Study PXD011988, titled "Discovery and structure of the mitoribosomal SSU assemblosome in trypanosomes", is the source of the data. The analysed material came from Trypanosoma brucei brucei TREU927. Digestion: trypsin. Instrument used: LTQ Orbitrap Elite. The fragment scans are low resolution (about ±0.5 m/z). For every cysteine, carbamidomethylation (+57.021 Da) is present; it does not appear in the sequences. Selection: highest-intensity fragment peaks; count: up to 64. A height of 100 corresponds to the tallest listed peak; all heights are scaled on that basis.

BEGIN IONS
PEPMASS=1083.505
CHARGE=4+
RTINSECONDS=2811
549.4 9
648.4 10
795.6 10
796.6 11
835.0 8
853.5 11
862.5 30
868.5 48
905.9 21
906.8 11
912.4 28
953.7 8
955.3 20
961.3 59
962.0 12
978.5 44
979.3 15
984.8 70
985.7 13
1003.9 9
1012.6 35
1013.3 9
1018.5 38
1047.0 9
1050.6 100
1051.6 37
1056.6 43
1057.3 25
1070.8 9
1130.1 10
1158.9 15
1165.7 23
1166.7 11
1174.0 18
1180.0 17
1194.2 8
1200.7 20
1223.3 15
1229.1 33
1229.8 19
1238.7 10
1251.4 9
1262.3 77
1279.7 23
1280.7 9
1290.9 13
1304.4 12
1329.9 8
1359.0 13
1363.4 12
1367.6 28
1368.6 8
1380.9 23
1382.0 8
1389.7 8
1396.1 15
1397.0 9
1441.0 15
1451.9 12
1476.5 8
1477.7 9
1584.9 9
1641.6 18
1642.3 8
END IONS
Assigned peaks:
549.4 → y5
648.4 → y6 +V
795.6 → y7 +F
953.7 → y9 +SA
1050.6 → y10 +P
1165.7 → y11 +D
1279.7 → y12 +N
1380.9 → y13 +T
1451.9 → y14 +A
1158.9 → b21 2+
1194.2 → b22 2+ +A
1251.4 → b23 2+ +N
868.5 → b24 3+ +T
1441.0 → b26 2+ +MF
961.3 → b26 3+
1476.5 → b27 2+ +A
984.8 → b27 3+
1018.5 → b28 3+ +T
1056.6 → b29 3+ +N
1641.6 → b30 2+ +D
1396.1 → b39 3+
1180.0 → y22 2+ or b33 3+
1051.6 → y10 iso1
1166.7 → y11 iso1
1280.7 → y12 iso1
1382.0 → y13 iso1
Proposed peptide: MGTPTHTPNELANRHEGETLEANTMFATNDPSAFVSDTVK - 90%
Theoretical neutral mass: 4329.9907 Da
Matched intensity: 50%
Cleavages seen: 14 of 39
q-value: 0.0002
Protein: Uncharacterized protein (Tb11.02.2250, Q385V2)
Position in protein: 1448-1487
Species: Trypanosoma brucei
Neutral mass: 4329.991 Da
Residues the ladder does not order: M1-E21, M25-F26, S32-A33, S36-V39